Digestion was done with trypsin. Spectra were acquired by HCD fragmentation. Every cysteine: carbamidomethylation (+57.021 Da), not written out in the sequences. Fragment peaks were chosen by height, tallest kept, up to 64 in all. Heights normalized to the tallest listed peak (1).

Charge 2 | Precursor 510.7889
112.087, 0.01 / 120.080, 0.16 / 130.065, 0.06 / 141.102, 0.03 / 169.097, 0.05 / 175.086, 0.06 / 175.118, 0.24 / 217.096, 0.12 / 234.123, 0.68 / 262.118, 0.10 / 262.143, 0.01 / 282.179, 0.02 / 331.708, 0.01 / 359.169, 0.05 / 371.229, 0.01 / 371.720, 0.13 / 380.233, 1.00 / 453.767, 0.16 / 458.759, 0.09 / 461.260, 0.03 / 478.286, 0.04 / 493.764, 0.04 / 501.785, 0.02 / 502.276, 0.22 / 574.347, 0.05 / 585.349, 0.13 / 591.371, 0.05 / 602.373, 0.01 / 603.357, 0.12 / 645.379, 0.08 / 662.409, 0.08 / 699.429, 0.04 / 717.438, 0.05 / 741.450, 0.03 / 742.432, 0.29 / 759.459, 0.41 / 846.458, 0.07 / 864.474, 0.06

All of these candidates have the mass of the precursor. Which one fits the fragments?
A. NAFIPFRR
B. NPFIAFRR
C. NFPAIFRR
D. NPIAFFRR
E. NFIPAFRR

C, sequence NFPAIFRR. Compare the matched b and y ions: 4 for A, 7 for B, 11 for C, 4 for D and 7 for E.

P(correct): 0.99
Annotated peaks:
imm. R-NH3 112.087
imm. F 120.080
internal PA-CO 141.102
internal PA 169.097
y1 175.118
a2 234.123
b2 262.118
internal PAI 282.179
y5²⁺ 331.708
b3 359.169
y6-NH3²⁺ 371.720
y6²⁺ 380.233
y7²⁺ 453.767
y3-NH3 461.260
y3 478.286
p-H2O²⁺ 501.785
p-NH3²⁺ 502.276
y4-NH3 574.347
internal PAIFR 585.349
y4 591.371
y5-NH3 645.379
y5 662.409
y6-NH3 742.432
y6 759.459
b7 846.458